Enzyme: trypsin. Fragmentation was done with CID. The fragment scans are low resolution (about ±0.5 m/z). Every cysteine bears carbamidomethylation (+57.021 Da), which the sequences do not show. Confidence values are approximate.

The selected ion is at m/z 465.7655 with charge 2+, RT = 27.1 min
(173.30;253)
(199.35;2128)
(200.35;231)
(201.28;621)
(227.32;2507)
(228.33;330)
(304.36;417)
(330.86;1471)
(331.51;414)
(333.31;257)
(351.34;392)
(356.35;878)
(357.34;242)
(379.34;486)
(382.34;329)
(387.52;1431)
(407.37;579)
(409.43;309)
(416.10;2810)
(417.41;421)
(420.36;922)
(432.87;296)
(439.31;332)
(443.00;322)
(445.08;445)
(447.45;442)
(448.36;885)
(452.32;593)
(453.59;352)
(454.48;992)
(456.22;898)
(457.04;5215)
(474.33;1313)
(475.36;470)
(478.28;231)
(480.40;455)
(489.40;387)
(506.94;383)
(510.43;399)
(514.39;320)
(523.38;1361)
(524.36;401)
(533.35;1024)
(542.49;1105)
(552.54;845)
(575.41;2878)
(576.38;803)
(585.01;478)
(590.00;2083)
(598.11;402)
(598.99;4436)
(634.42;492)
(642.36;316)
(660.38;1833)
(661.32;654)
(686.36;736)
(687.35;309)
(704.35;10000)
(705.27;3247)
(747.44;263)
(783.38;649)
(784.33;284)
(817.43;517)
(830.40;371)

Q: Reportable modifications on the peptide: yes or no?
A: Negative.

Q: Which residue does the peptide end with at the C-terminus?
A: That is arginine (R).

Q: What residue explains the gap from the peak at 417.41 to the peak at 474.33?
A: With a residue mass of 57.02, glycine (G) matches the gap of 56.92.

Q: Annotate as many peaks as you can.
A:
304.36,y2
417.41,y3
474.33,y4
575.41,y5
704.35,y6
817.43,y7
227.32,b2
356.35,b3
514.39,b5
686.36,y6-H2O
439.31,b4-H2O
199.35,a2
457.04,precursor-H2O++
357.34,b3 iso1
475.36,y4 iso1
576.38,y5 iso1
705.27,y6 iso1

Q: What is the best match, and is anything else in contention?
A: LLETGIER
Confidence: 0.99